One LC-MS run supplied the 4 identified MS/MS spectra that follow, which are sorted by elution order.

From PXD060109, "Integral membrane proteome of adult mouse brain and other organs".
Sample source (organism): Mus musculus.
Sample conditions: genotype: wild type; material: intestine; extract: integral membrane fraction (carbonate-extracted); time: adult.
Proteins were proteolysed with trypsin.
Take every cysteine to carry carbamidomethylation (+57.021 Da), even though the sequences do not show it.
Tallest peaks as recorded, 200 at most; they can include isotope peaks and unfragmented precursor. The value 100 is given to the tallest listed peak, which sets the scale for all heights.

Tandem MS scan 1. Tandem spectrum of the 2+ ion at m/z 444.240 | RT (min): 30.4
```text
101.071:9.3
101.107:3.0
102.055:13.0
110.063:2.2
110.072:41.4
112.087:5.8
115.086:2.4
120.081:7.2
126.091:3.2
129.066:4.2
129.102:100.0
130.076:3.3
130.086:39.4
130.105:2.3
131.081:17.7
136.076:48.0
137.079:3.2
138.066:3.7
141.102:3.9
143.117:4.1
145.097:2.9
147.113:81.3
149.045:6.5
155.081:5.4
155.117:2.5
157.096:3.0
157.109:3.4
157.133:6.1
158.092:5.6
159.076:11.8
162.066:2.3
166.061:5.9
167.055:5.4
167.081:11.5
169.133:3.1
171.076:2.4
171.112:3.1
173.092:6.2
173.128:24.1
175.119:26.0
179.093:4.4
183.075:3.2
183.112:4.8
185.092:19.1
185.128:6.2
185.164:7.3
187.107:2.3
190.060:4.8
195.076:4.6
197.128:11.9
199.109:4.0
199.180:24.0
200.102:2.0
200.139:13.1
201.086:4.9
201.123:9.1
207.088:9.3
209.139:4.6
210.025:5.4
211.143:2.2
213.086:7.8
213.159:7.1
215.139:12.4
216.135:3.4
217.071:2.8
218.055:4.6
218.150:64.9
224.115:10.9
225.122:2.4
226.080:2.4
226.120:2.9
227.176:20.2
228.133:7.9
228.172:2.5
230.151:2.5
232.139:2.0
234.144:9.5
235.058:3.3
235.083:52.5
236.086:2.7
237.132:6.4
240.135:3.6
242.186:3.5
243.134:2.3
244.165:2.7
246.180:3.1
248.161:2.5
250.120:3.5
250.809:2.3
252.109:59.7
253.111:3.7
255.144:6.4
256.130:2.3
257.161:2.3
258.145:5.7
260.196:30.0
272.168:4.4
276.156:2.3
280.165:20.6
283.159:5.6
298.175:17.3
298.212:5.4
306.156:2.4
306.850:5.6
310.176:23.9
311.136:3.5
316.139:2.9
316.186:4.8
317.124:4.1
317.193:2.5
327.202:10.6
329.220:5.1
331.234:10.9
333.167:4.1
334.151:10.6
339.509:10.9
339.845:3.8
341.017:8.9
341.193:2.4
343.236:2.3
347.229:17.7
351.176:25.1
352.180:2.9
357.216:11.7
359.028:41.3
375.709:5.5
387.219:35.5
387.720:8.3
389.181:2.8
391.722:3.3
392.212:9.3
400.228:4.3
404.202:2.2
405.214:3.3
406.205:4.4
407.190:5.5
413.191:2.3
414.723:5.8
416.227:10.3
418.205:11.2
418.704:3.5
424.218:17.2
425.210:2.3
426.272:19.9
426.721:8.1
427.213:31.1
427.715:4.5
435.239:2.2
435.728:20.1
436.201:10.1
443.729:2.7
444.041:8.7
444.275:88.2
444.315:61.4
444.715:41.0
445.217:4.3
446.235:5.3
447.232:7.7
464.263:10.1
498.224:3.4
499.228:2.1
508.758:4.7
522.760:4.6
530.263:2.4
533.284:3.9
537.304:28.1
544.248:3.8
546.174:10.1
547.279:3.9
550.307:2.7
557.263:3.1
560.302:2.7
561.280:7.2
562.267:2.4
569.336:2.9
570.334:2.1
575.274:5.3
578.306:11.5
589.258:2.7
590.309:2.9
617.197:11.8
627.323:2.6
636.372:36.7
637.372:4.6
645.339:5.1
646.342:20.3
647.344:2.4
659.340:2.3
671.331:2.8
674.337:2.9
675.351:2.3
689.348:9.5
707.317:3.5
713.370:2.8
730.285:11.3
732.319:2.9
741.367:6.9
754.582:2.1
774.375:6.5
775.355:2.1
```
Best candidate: NHVLNYK
Assignment confidence: confident
Formula: C40H62N12O11
Calculated mass: 886.4661 Da
Cleavages seen: 6 of 6
Organism: Mus musculus
Peaks accounted for: [(147.11, "y1 +K"), (310.18, "y2 +Y"), (424.22, "y3 +N"), (537.30, "y4 +L"), (636.37, "y5 +V"), (387.22, "y6²⁺ +H"), (252.11, "b2 +NH"), (351.18, "b3 +V"), (464.26, "b4 +L"), (578.31, "b5 +N"), (741.37, "b6 +Y"), (129.10, "y1-H2O"), (130.09, "y1-NH3"), (407.19, "y3-NH3"), (235.08, "b2-NH3"), (333.17, "b3-H2O"), (334.15, "b3-NH3"), (447.23, "b4-NH3"), (561.28, "b5-NH3"), (224.12, "a2"), (550.31, "a5"), (713.37, "a6"), (435.24, "precursor-H2O²⁺"), (435.73, "precursor-NH3²⁺"), (327.20, "internal-VLN"), (101.11, "imm(K)"), (110.07, "imm(H)"), (136.08, "imm(Y)"), (130.11, "y1-H2O 13C"), (137.08, "imm(Y) 13C"), (236.09, "b2-NH3 13C"), (253.11, "b2 13C"), (352.18, "b3 13C"), (387.72, "y6²⁺ 13C"), (637.37, "y5 13C")]

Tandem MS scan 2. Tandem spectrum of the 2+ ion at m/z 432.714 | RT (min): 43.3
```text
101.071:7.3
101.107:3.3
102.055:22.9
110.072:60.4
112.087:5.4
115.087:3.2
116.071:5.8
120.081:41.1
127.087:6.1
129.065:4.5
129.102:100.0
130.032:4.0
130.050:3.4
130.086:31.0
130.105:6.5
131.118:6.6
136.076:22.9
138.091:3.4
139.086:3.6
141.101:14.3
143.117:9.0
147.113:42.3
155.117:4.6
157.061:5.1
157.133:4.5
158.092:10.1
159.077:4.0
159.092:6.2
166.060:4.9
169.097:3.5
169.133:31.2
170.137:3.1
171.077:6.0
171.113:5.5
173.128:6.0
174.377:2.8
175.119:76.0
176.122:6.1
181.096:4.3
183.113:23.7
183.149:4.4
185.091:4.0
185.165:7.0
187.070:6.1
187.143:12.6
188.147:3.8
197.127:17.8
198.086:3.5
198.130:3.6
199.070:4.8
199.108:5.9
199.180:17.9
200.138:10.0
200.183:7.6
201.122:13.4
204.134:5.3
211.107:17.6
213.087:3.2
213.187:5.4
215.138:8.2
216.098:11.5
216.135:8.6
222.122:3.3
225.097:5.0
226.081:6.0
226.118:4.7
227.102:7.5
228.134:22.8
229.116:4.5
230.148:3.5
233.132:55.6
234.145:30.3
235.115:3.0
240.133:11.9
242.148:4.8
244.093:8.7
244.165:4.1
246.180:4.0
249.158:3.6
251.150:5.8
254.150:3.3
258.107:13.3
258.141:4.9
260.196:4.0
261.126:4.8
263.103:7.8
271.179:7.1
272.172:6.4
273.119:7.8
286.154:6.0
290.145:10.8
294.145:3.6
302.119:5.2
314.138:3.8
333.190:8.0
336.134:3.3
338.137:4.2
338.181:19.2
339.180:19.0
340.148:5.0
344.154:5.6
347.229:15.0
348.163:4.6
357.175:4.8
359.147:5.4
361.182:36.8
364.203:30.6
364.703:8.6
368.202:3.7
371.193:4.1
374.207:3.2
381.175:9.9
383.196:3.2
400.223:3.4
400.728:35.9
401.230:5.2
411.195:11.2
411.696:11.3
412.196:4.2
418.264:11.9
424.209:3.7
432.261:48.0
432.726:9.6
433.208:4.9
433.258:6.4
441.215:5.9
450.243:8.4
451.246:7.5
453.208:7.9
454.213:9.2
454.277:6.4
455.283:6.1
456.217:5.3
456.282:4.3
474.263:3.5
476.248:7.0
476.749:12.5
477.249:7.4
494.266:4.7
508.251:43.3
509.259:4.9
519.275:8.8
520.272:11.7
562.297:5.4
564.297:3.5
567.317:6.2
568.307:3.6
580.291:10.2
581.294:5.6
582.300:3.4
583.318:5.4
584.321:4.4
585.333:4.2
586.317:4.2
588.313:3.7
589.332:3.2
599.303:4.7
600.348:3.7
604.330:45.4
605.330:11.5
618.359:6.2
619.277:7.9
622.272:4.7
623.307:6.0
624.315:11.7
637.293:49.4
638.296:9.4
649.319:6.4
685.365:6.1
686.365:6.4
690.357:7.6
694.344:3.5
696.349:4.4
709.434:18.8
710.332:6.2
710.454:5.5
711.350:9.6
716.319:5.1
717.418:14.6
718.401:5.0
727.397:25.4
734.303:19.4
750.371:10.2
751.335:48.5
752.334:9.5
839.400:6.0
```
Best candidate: LNEFADR
Assignment confidence: confident
Formula: C37H57N11O13
Calculated mass: 863.4137 Da
Cleavages seen: 6 of 6
Organism: Mus musculus
Peaks accounted for: [(175.12, "y1 +R"), (290.15, "y2 +D"), (361.18, "y3 +A"), (508.25, "y4 +F"), (637.29, "y5 +E"), (751.34, "y6 +N"), (228.13, "b2 +LN"), (357.18, "b3 +E"), (158.09, "y1-NH3"), (273.12, "y2-NH3"), (344.15, "y3-NH3"), (619.28, "y5-H2O"), (734.30, "y6-NH3"), (211.11, "b2-NH3"), (340.15, "b3-NH3"), (200.14, "a2"), (102.06, "imm(E)"), (112.09, "imm(R-NH3)"), (120.08, "imm(F)"), (176.12, "y1 13C"), (509.26, "y4 13C"), (638.30, "y5 13C"), (752.33, "y6 13C")]

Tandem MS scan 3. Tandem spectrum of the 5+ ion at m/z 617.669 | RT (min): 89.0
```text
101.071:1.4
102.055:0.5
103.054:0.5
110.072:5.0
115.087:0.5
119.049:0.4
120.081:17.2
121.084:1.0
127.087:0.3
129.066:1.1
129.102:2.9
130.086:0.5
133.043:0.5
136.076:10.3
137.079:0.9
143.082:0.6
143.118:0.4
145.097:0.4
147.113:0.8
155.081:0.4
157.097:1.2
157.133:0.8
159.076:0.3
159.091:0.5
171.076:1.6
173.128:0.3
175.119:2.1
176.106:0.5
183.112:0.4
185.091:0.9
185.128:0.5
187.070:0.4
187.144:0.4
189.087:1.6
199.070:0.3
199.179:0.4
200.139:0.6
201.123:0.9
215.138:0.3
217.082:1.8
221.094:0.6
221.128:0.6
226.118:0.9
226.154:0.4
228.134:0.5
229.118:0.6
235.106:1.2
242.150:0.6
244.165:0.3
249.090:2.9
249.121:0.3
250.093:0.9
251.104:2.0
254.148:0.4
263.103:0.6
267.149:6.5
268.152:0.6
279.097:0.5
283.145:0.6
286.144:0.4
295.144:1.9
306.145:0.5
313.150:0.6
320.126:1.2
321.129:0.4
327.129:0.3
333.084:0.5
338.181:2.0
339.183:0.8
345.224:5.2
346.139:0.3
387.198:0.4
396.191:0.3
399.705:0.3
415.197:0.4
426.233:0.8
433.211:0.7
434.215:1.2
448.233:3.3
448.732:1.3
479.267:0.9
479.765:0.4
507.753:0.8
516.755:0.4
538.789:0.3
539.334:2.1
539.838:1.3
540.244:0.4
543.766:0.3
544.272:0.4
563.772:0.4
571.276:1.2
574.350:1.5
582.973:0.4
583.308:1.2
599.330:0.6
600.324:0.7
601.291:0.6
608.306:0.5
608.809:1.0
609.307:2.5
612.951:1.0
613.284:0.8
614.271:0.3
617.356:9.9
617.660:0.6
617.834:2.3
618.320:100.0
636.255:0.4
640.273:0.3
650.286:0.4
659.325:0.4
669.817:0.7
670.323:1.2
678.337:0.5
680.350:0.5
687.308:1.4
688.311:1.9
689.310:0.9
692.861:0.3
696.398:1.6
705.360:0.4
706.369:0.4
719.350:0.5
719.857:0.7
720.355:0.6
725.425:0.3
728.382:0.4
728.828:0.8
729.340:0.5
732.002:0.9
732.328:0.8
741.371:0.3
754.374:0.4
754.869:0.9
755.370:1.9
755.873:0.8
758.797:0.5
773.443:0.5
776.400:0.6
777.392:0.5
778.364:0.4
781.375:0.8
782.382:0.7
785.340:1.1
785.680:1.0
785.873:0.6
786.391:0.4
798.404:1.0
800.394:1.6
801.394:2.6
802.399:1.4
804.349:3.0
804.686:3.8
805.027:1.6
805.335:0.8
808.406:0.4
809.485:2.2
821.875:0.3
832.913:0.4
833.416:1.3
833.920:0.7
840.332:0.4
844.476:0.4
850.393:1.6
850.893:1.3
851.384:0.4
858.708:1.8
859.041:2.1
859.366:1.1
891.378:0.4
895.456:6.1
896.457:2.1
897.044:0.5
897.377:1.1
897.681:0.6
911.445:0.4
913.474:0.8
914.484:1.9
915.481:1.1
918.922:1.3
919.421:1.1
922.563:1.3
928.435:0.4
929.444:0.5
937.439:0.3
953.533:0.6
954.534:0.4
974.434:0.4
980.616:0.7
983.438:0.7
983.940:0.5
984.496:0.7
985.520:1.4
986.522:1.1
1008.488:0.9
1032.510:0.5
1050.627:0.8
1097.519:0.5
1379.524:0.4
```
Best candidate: FFTDYGCDIEHGSVCTYHPGAVHCVR
Assignment confidence: confident
Formula: C134H190N38O41S3
Calculated mass: 3083.3113 Da
Cleavages seen: 18 of 25
Organism: Mus musculus
Peaks accounted for: [(175.12, "y1 +R"), (434.22, "y3 +CV"), (571.28, "y4 +H"), (286.14, "y4²⁺"), (798.40, "y7 +GAV"), (399.71, "y7²⁺"), (895.46, "y8 +P"), (448.23, "y8²⁺"), (1032.51, "y9 +H"), (516.76, "y9²⁺"), (728.83, "y12²⁺ +CTY"), (778.36, "y13²⁺ +V"), (821.88, "y14²⁺ +S"), (850.39, "y15²⁺ +G"), (918.92, "y16²⁺ +H"), (612.95, "y16³⁺"), (983.44, "y17²⁺ +E"), (732.00, "y19³⁺ +DI"), (785.34, "y20³⁺ +C"), (804.35, "y21³⁺ +G"), (858.71, "y22³⁺ +Y"), (897.04, "y23³⁺ +D"), (295.14, "b2 +FF"), (396.19, "b3 +T"), (781.38, "y7-NH3"), (974.43, "y17-H2O²⁺"), (267.15, "a2"), (101.07, "internal-GA-CO"), (127.09, "internal-PG-CO"), (129.07, "internal-GA"), (155.08, "internal-PG"), (189.09, "internal-TD-CO"), (199.07, "internal-TD-H2O"), (201.12, "internal-DI-CO"), (217.08, "internal-TD"), (221.09, "internal-YG"), (221.13, "internal-FT-CO"), (226.12, "internal-PGA"), (228.13, "internal-GAV"), (229.12, "internal-DI"), (249.12, "internal-FT"), (251.10, "internal-DY-CO"), (279.10, "internal-DY"), (333.08, "internal-GCD"), (102.06, "imm(E)"), (110.07, "imm(H)"), (120.08, "imm(F)"), (133.04, "imm(C(cam))"), (136.08, "imm(Y)"), (121.08, "imm(F) 13C"), (137.08, "imm(Y) 13C"), (268.15, "a2 13C"), (448.73, "y8²⁺ 13C"), (613.28, "y16³⁺ 13C"), (782.38, "y7-NH3 13C"), (785.68, "y20³⁺ 13C"), (804.69, "y21³⁺ 13C"), (805.03, "y21³⁺ 13C2"), (850.89, "y15²⁺ 13C"), (859.04, "y22³⁺ 13C"), (896.46, "y8 13C"), (897.38, "y23³⁺ 13C"), (919.42, "y16²⁺ 13C"), (983.94, "y17²⁺ 13C")]
Probably mixed in: M[Oxidation]TAIIFSDYR/2 at m/z 616.80, with b2 249.09, b3 320.13, y2 338.18, b4 433.21, y4 540.24, y5 687.31, y6 800.39, y7 913.47

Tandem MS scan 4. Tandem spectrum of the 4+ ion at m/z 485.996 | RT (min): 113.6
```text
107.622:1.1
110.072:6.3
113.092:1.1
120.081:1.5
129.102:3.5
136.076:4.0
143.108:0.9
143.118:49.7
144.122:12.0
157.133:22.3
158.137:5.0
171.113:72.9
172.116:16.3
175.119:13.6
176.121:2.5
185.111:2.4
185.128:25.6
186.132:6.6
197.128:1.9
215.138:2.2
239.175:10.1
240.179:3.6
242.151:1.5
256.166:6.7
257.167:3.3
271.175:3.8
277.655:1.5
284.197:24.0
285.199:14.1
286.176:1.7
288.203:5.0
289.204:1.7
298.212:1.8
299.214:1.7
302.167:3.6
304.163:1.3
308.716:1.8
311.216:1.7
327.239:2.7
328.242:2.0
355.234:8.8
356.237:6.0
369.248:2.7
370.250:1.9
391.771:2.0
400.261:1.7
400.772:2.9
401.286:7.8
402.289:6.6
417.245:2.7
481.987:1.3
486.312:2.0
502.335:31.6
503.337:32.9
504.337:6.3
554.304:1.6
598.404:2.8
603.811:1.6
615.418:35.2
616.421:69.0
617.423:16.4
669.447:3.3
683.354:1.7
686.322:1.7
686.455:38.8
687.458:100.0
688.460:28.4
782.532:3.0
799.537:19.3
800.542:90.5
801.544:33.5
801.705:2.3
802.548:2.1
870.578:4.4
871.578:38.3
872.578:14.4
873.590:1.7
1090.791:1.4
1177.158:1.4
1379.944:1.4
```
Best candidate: KNTDLYHCLLEHLER
Assignment confidence: probable
Formula: C84H133N25O26S
Calculated mass: 1939.9574 Da
Cleavages seen: 6 of 14
Organism: Mus musculus
Peaks accounted for: [(175.12, "y1 +R"), (304.16, "y2 +E"), (417.25, "y3 +L"), (554.30, "y4 +H"), (277.66, "y4²⁺"), (683.35, "y5 +E"), (603.81, "y9²⁺"), (110.07, "imm(H)"), (136.08, "imm(Y)"), (176.12, "y1 13C")]
Probably mixed in: VALALTLLR/2 at m/z 485.33, with b2 171.11, b3 284.20, y2 288.20, b4 355.23, y3 401.29, y4 502.34, y5 615.42, y6 686.46, y7 799.54, y8 870.58